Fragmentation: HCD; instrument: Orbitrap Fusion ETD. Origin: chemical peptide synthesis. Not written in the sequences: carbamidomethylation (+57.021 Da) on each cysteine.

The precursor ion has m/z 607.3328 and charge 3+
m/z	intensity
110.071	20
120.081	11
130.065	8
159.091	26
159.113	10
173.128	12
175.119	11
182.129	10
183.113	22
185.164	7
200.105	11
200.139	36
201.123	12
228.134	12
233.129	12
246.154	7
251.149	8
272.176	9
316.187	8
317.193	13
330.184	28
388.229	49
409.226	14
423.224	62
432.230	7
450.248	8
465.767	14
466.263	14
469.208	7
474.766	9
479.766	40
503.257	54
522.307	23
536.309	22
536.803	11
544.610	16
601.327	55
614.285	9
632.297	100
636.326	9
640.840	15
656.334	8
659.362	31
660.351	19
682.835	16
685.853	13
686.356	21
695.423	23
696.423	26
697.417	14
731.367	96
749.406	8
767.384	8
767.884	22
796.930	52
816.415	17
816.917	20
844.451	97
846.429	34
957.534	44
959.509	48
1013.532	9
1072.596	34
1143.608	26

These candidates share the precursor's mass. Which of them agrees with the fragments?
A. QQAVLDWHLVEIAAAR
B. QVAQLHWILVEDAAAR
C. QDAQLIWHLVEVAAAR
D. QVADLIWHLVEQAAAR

QVAQLHWILVEDAAAR (B).

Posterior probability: 99%
What each peak is: 175.119 -> y1 +R, 246.154 -> y2 +A, 317.193 -> y3 +A, 388.229 -> y4 +A, 503.257 -> y5 +D, 632.297 -> y6 +E, 731.367 -> y7 +V, 844.451 -> y8 +L, 957.534 -> y9 +I, 1143.608 -> y10 +W, 640.840 -> y11++ +H, 796.930 -> y14++ +AQL, 228.134 -> b2 +QV, 432.230 -> b7++, 659.362 -> b11++, 614.285 -> y6-H2O, 522.307 -> b5-H2O, 660.351 -> b6-NH3, 330.184 -> b6-H2O++, 846.429 -> b7-NH3, 423.224 -> b7-H2O++, 959.509 -> b8-NH3, 479.766 -> b8-H2O++, 1072.596 -> b9-NH3, 536.309 -> b9-H2O++, 536.803 -> b9-NH3++, 200.139 -> a2, 601.327 -> p-H2O+++, 200.105 -> internal-AQ, 251.149 -> internal-LH, 450.248 -> internal-AQLH, 110.071 -> Imm-H, 159.091 -> Imm-W